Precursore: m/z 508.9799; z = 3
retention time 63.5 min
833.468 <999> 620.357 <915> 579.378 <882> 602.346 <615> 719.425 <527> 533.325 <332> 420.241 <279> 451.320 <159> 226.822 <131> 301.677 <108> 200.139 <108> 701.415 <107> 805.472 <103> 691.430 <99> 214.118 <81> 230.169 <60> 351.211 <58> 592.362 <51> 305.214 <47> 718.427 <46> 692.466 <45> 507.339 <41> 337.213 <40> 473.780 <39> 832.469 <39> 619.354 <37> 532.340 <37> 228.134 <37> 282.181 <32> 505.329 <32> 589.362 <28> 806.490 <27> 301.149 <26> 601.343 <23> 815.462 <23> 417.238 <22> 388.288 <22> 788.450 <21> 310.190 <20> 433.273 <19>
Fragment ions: y1+ +K(+304.21) (451.320), y3+ +AG (579.378), y4+ +I (692.466), b1+ +(+304.21)-D (420.241), b2+ +I (533.325), b3+ +S (620.357), b4+ +V (719.425), b5+ +N (833.468), b3-H2O+ (602.346), b4-H2O+ (701.415), b5-H2O+ (815.462), a2+ (505.329), a3+ (592.362), a4+ (691.430), a5+ (805.472), internal NI-CO (200.139), internal VN (214.118), internal NI (228.134), internal SVN (301.149), tag ion (305.214)
Top hit: (+304.21)-DISVNIAGK(+304.21)
Match confidence: confident
Modifications: a TMTpro tag on the N-terminus and a TMTpro tag on K9 | Theoretical neutral mass: 1523.9168 Da | Mass error: +0.7 ppm | Intensity explained: 87% | Bond coverage: 7 of 8 | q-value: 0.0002 | Protein: Hypoxanthine phosphoribosyltransferase (hprT, Q6MRG3) | Measured neutral mass: 1523.918 Da | Order taken from the database: A7-G8

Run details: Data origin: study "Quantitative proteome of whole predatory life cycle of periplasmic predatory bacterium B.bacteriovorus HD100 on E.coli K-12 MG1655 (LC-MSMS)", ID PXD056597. In terms of species, the sample is from Bdellovibrio bacteriovorus HD100. Sample conditions: strain: HD100 and K-12 MG1655; material: cell pellet; genotype: wild type; medium: Ca/HEPES buffer. The digest was prepared with trypsin. Instrument for these spectra: Orbitrap Fusion Lumos.